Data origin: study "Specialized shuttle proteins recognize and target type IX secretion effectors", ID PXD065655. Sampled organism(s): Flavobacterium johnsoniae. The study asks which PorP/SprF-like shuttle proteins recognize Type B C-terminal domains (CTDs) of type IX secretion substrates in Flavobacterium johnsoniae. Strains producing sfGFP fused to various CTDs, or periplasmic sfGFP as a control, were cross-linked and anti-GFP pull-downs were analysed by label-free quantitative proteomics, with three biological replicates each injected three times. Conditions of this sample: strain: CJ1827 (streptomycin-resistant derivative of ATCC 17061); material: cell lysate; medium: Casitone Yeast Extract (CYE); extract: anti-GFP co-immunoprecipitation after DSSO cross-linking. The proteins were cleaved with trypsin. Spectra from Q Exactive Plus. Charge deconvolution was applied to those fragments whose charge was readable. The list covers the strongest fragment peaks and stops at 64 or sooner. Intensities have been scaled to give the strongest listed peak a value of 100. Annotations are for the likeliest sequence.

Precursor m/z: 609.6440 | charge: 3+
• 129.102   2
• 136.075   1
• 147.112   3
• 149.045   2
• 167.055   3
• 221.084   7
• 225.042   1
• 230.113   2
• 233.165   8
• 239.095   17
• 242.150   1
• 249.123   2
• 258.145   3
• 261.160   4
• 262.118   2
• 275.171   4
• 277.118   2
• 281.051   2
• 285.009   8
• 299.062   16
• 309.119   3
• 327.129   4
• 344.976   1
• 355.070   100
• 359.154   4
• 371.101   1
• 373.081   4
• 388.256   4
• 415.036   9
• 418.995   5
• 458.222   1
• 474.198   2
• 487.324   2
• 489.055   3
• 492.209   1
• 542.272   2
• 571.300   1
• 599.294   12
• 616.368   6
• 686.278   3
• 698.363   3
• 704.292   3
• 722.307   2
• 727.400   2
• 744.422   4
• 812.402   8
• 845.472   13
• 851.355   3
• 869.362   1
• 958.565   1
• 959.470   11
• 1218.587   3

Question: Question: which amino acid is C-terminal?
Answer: That is lysine (K).

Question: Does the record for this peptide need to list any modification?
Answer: None.

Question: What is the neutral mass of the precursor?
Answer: 1825.910 Da; that is (m/z − 1.00728) times 3.

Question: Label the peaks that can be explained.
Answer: y1 +K = 147.112; y2 +Q = 275.171; y3 +I = 388.256; y4 +V = 487.324; y5 +E = 616.368; y6 +Q = 744.422; y7 +T = 845.472; y8 +I = 958.565; b4 = 492.209; b6 +ET = 722.307; b7 +F = 869.362; y1-H2O = 129.102; y2-NH3 = 258.145; y6-NH3 = 727.400; b3-H2O = 327.129; b4-H2O = 474.198; b6-H2O = 704.292; b7-H2O = 851.355

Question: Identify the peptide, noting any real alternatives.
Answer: ESQFETFITQEVIQK [99%]

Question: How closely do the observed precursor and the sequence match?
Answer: That is an error of +0.2 ppm, since the calculated m/z is 609.6439.

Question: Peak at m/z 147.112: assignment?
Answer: The peak at m/z 147.112 belongs to y1, i.e. the last residue (K), charge 1+.

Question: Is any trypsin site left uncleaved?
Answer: Missed cleavages: none.